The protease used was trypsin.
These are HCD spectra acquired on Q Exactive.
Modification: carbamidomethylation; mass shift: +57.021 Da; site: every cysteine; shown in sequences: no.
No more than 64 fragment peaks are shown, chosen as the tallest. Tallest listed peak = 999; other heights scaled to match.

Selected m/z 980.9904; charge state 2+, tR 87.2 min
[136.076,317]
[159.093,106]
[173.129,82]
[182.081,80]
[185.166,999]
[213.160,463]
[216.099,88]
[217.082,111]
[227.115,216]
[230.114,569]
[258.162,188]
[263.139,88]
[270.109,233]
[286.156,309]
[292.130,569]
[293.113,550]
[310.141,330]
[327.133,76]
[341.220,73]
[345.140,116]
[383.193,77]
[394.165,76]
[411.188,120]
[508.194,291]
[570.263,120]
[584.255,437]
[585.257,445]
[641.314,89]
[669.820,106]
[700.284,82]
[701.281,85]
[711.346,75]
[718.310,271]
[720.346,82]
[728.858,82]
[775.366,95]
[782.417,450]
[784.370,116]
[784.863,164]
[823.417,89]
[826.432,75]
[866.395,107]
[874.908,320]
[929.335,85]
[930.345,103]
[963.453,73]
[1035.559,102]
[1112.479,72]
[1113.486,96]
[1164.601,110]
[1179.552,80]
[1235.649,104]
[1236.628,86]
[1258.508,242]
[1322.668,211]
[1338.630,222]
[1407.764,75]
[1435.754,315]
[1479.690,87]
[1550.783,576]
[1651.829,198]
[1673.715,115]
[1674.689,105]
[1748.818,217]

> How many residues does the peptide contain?
Length: 19 residues.

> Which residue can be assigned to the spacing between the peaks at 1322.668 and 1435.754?
A residue mass of 113.084, that of leucine or isoleucine (L/I), matches the observed gap of 113.086.

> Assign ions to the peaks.
mz,ion
136.076,imm(Y)
182.081,y1
185.166,a2
213.160,b2
217.082,internal DT
230.114,internal TQ
270.109,internal GPD
292.130,y2-18
293.113,y2-17
310.141,y2
345.140,internal DTQ
383.193,internal IGPD
394.165,y3-17
411.188,y3
782.417,b8
866.395,y17-17(2+)
874.908,y17(2+)
1035.559,b11
1164.601,b12
1179.552,y11
1235.649,b13
1322.668,b14
1407.764,a15
1435.754,b15
1550.783,b16
1651.829,b17
1748.818,y17

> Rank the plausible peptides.
VIGPDSGRPGVEASLDTQY (prob. 99%)

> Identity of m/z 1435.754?
It is b15 at m/z 1435.754: the first 15 residues (VIGPDSGRPGVEASL), charge 1+.